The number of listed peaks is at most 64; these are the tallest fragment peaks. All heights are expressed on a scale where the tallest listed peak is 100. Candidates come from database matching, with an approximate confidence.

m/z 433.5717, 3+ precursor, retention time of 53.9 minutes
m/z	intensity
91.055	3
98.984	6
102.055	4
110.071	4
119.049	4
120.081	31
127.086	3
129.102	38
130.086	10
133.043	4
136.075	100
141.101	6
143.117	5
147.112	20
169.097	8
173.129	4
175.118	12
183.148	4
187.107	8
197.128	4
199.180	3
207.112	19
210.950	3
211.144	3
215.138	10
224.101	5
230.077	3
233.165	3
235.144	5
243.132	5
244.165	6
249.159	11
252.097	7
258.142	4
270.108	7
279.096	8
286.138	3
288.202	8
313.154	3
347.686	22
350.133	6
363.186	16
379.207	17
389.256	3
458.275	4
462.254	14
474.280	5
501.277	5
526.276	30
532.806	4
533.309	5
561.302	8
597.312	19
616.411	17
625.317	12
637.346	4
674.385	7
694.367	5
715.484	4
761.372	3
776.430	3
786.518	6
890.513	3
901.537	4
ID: KFLDGLYVSEK
Certainty: 90%
Lower-ranked matches: AYYDAVSILRK [5%]
Modifications: none
Error: +1.1 ppm
Share of listed intensity explained: 44%
Bonds covered: 6 of 10
Observed mass: 1297.693 Da
Order not fixed by the main ion series: K1-L3, D4-G5, S9-E10
Fragment assignments, taking the likeliest candidate: y1 = 147.112 | y3 = 363.186 | y4 = 462.254 | y5 = 625.317 | b3 = 389.256 | b5 = 561.302 | b6 = 674.385 | y1-H2O = 129.102 | y1-NH3 = 130.086 | y2-H2O = 258.142 | a5 = 533.309 | int LDG = 286.138 | imm. E = 102.055 | imm. F = 120.081 | imm. Y = 136.075

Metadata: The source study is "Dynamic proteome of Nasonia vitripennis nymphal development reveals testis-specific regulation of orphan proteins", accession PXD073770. Material from Nasonia vitripennis was analysed. enzyme=trypsin. MS instrument: Q Exactive HF.